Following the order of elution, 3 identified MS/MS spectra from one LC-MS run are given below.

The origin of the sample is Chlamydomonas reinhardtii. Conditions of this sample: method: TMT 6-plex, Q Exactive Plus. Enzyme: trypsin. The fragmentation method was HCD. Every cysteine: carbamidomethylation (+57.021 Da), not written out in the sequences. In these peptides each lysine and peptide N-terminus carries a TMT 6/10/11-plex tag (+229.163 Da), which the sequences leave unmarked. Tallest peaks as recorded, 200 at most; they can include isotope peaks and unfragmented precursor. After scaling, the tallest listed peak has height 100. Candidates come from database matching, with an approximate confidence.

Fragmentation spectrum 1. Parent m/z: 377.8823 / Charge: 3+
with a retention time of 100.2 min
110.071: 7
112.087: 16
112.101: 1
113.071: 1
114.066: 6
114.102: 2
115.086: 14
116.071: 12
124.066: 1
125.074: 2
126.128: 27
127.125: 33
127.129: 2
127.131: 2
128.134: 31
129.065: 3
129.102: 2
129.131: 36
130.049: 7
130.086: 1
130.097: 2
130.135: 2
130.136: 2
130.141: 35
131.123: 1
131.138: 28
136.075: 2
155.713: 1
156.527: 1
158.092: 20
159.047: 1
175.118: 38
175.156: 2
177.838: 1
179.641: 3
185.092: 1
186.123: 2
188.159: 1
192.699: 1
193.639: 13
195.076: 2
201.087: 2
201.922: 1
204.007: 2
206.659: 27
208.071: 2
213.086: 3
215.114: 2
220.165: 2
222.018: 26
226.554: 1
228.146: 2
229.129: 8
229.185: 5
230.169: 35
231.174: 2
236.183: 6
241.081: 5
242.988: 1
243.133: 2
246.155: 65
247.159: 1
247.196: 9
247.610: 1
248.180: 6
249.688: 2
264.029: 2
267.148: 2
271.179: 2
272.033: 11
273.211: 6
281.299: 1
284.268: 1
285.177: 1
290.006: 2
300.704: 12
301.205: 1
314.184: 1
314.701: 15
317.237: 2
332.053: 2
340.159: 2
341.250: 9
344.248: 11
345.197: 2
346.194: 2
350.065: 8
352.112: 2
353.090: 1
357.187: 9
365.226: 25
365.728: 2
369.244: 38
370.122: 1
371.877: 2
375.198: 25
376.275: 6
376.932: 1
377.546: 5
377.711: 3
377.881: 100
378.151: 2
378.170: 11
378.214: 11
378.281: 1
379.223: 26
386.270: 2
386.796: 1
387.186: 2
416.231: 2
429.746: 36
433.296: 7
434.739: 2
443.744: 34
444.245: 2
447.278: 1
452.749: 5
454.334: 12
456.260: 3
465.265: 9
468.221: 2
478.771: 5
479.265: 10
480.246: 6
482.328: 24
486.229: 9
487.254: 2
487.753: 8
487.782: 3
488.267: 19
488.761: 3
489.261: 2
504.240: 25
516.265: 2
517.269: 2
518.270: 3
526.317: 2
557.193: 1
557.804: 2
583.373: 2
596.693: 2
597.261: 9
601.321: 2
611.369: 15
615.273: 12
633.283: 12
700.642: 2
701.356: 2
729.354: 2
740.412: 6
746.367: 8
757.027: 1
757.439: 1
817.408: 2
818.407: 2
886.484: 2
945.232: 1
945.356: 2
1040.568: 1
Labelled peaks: 175.118 = y1+ +R, 246.155 = y2+ +A, 375.198 = y3+ +E, 504.240 = y4+ +E, 633.283 = y5+ +E, 746.367 = y6+ +L, 386.270 = b1+ +R, 193.639 = b1++, 314.701 = b3++ +LE, 757.439 = b4+ +E, 886.484 = b5+ +E, 443.744 = b5++, 479.265 = b6++ +A, 158.092 = y1-NH3+, 228.146 = y2-H2O+, 229.129 = y2-NH3+, 357.187 = y3-H2O+, 486.229 = y4-H2O+, 615.273 = y5-H2O+, 482.328 = b2-NH3+, 611.369 = b3-NH3+, 740.412 = b4-NH3+, 434.739 = b5-H2O++, 371.877 = parent-H2O+++, 377.881 = parent+++, 201.087 = EA internal, 243.133 = LE internal, 112.087 = immonium R-NH3, 230.169 = whole tag, 126.128 = tag reporter, 127.125 = tag reporter, 127.129 = tag reporter, 127.131 = tag reporter, 128.134 = tag reporter, 129.131 = tag reporter, 130.135 = tag reporter, 130.136 = tag reporter, 130.141 = tag reporter, 131.138 = tag reporter, 231.174 = whole tag isotope, 247.159 = y2+ isotope, 378.214 = parent+++ isotope, 444.245 = b5++ isotope
Rank 1: RLEEEAR (98%)
Modifications: only the fixed ones; Formula: C44[13C]4H83N14[15N]O16; Precursor neutral mass: 1130.625 Da

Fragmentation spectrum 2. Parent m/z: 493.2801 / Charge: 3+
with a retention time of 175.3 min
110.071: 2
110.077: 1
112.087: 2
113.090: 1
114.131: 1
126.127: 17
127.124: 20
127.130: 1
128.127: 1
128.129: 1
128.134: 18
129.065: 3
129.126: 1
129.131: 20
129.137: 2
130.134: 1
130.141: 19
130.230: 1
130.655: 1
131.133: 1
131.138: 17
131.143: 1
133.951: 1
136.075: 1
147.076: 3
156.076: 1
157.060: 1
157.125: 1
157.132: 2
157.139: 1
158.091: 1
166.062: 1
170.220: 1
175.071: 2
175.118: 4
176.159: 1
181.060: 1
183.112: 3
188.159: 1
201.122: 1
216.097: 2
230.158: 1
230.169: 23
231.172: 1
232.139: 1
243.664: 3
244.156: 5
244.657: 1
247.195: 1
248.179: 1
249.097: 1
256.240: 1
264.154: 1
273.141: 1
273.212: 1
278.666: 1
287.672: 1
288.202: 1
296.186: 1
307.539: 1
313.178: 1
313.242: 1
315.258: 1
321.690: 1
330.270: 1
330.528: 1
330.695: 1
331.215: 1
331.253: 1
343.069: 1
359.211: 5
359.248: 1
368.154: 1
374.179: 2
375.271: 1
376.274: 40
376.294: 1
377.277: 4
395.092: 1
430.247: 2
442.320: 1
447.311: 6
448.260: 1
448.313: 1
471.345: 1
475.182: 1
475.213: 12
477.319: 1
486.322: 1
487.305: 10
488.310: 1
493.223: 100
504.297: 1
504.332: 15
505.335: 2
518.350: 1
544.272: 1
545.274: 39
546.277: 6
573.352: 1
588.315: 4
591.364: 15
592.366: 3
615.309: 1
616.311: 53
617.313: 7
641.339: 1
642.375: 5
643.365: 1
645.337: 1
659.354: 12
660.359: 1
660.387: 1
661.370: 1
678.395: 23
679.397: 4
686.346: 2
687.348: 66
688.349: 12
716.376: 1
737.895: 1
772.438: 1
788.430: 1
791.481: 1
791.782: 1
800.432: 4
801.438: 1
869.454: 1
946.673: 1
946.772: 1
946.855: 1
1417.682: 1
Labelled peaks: 376.274 = y1+ +K, 504.332 = y2+ +Q, 591.364 = y3+ +S, 296.186 = y3++, 678.395 = y4+ +S, 791.481 = y5+ +I, 359.211 = b1+ +E, 430.247 = b2+ +A, 545.274 = b3+ +D, 616.311 = b4+ +A, 687.348 = b5+ +A, 800.432 = b6+ +I, 359.248 = y1-NH3+, 486.322 = y2-H2O+, 487.305 = y2-NH3+, 244.156 = y2-NH3++, 573.352 = y3-H2O+, 287.672 = y3-NH3++, 660.387 = y4-H2O+, 661.370 = y4-NH3+, 330.695 = y4-H2O++, 869.454 = b7-H2O+, 331.215 = a1+, 588.315 = a4+, 659.354 = a5+, 772.438 = a6+, 147.076 = SS-CO internal, 157.060 = SS-H2O internal, 175.071 = SS internal, 183.112 = IS-H2O internal, 201.122 = IS internal, 216.097 = SQ internal, 230.169 = whole tag, 126.127 = tag reporter, 127.124 = tag reporter, 127.130 = tag reporter, 128.127 = tag reporter, 128.129 = tag reporter, 128.134 = tag reporter, 129.126 = tag reporter, 129.131 = tag reporter, 129.137 = tag reporter, 130.134 = tag reporter, 130.141 = tag reporter, 131.133 = tag reporter, 131.138 = tag reporter, 131.143 = tag reporter, 231.172 = whole tag isotope, 244.657 = y2-NH3++ isotope, 377.277 = y1+ isotope, 488.310 = y2-NH3+ isotope, 505.335 = y2+ isotope, 546.277 = b3+ isotope, 592.366 = y3+ isotope, 617.313 = b4+ isotope, 660.359 = a5+ isotope, 679.397 = y4+ isotope, 688.349 = b5+ isotope, 801.438 = b6+ isotope
Rank 1: EADAAISSQK (99%)
Modifications: only the fixed ones; Formula: C57[13C]8H110N14[15N]2O22; Precursor neutral mass: 1476.818 Da

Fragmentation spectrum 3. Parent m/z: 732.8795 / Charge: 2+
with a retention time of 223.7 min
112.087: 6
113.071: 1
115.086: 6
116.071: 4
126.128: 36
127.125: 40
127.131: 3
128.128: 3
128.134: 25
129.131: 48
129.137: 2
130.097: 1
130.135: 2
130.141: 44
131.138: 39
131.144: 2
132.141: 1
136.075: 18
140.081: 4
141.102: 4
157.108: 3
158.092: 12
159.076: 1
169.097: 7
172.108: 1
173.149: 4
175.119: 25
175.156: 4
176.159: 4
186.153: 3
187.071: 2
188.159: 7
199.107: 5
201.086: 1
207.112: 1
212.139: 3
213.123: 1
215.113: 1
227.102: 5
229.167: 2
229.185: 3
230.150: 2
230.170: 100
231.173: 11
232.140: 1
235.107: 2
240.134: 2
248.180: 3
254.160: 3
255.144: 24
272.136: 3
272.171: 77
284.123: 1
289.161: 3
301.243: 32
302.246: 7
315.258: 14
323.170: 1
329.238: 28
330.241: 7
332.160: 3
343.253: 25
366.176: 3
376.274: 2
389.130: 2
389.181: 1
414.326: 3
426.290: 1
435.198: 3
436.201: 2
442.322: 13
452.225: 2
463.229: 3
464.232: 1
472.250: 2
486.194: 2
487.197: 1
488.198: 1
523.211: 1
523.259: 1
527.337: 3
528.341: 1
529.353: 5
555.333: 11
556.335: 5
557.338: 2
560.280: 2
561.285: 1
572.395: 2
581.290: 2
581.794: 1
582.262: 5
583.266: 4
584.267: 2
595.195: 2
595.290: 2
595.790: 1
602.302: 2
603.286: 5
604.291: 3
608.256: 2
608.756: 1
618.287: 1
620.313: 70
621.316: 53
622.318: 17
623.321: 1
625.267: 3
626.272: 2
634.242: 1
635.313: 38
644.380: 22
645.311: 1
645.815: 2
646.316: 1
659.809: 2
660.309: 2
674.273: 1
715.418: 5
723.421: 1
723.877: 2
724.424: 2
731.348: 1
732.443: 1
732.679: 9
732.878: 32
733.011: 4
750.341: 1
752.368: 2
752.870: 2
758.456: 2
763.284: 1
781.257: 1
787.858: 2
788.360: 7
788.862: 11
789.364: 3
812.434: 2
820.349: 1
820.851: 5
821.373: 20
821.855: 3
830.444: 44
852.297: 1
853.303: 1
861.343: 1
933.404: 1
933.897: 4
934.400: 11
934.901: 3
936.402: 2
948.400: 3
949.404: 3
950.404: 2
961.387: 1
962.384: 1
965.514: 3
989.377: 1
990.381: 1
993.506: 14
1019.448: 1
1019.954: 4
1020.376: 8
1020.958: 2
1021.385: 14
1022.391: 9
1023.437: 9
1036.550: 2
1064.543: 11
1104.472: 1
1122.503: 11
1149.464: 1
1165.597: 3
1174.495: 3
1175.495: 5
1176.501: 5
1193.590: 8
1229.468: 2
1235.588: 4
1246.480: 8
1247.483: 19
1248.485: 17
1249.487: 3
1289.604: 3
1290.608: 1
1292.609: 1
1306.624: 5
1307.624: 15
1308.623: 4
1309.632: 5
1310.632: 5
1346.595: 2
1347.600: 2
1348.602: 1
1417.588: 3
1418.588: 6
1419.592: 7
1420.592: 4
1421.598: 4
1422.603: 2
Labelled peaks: 175.119 = y1+ +R, 272.171 = y2+ +P, 472.250 = y4+ +AE, 635.313 = y5+ +Y, 750.341 = y6+ +D, 821.373 = y7+ +A, 936.402 = y8+ +D, 1023.437 = y9+ +S, 1122.503 = y10+ +V, 343.253 = b1+ +L, 442.322 = b2+ +V, 529.353 = b3+ +S, 644.380 = b4+ +D, 715.418 = b5+ +A, 830.444 = b6+ +D, 993.506 = b7+ +Y, 1064.543 = b8+ +A, 1193.590 = b9+ +E, 157.108 = y1-H2O+, 158.092 = y1-NH3+, 254.160 = y2-H2O+, 255.144 = y2-NH3+, 618.287 = y5-NH3+, 812.434 = b6-H2O+, 315.258 = a1+, 414.326 = a2+, 965.514 = a7+, 1036.550 = a8+, 1165.597 = a9+, 723.877 = parent-H2O++, 732.878 = parent++, 159.076 = DA-CO internal, 187.071 = DA internal, 199.107 = EP-CO internal, 201.086 = AE internal, 207.112 = YA-CO internal, 227.102 = EP internal, 235.107 = YA internal, 389.130 = SDAD internal, 112.087 = immonium R-NH3, 136.075 = immonium Y, 230.170 = whole tag, 126.128 = tag reporter, 127.125 = tag reporter, 127.131 = tag reporter, 128.128 = tag reporter, 128.134 = tag reporter, 129.131 = tag reporter, 129.137 = tag reporter, 130.135 = tag reporter, 130.141 = tag reporter, 131.138 = tag reporter, 131.144 = tag reporter, 132.141 = tag reporter isotope, 231.173 = whole tag isotope
Rank 1: LVSDADYAEPR (99%)
Modifications: only the fixed ones; Formula: C61[13C]4H102N15[15N]O22; Precursor neutral mass: 1463.744 Da